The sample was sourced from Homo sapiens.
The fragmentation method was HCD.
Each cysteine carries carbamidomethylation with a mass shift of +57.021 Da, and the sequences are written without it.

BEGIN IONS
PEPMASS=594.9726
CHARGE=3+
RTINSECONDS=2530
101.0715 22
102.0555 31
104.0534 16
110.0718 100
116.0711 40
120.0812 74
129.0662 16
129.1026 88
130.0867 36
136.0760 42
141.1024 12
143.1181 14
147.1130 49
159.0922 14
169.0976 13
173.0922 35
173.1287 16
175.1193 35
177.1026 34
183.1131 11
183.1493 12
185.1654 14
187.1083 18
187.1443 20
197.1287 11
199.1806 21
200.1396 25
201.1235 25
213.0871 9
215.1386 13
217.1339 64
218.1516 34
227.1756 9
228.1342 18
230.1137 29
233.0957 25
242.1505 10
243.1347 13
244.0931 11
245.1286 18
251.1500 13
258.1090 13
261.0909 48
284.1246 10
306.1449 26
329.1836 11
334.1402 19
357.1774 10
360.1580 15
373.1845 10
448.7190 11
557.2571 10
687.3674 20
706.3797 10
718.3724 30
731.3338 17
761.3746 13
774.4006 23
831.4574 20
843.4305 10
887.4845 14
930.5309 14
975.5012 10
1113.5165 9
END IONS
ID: PFQESGLHLSPTAAEAK (confident)
PTMs: none
Calculated monoisotopic mass: 1781.8948 Da
Precursor error: +0.6 ppm
Matched intensity: 47%
Protein: Na(+)/H(+) exchange regulatory cofactor NHE-RF2 (NHERF2, Q15599)
Residues: 294-310
Taxon: Homo sapiens
Order not shown by the fragments: E4-H8, P11-E15
Assignments: 110.0718: imm(H), 129.1026: y(1)-H2O, 120.0812: imm(F), 217.1339: a(2), 147.1130: y(1), 130.0867: y(1)-NH3, 218.1516: y(2), 102.0555: imm(E), 200.1396: y(2)-H2O, 201.1235: y(2)-NH3, 774.4006: y(8), 101.0715: imm(Q), 687.3674: y(7), 245.1286: b(2), 887.4845: y(9), 761.3746: y(15)-NH3^2, 329.1836: y(3)-H2O, 448.7190: b(8)^2, 373.1845: b(3), 357.1774: int SPTA, 843.4305: y(16)^2